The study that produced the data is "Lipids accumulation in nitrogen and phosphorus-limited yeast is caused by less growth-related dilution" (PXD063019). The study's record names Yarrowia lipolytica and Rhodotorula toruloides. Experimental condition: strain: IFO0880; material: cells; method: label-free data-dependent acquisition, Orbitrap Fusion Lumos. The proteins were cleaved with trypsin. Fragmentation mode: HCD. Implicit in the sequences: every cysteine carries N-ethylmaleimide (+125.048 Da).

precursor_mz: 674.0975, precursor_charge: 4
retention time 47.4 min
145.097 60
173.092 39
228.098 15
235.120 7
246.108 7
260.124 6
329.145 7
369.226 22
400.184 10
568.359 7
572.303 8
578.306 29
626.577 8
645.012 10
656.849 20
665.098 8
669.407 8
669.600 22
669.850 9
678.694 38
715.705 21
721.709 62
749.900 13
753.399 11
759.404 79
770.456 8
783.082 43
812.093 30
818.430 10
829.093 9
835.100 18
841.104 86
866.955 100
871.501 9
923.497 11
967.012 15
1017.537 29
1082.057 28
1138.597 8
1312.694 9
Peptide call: TASSALETSLPHSVGPESATTTAKPPR
Confidence: 99%
Competing matches: none found
Modified residues: none
Elemental formula: C114H189N33O42
Calculated mass: 2692.3668 Da
Error: -2.2 ppm
Explained intensity: 91%
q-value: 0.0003
Measured neutral mass: 2692.361 Da
Annotation: 866.955 y17²⁺, 841.104 y25³⁺, 759.404 y22³⁺, 721.709 y21³⁺, 145.097 a2, 783.082 y23³⁺, 173.092 b2, 678.694 y20³⁺, 812.093 y24³⁺, 578.306 y17³⁺, 1017.537 y20²⁺, 1082.057 y21²⁺, 669.600 parent-H2O⁴⁺, 369.226 y3, 656.849 y13²⁺, 967.012 y19²⁺, 228.098 int(ASS-H2O), 749.900 y15²⁺, 923.497 y18²⁺, 818.430 y16²⁺, 400.184 b5-H2O, 645.012 y19³⁺, 1312.694 y13, 871.501 y8, 669.850 parent-NH3⁴⁺, 770.456 y7, 1138.597 y22²⁺, 669.407 y6, 568.359 y5, 246.108 int(ASS), 329.145 b4-H2O, 235.120 int(PH), 260.124 b3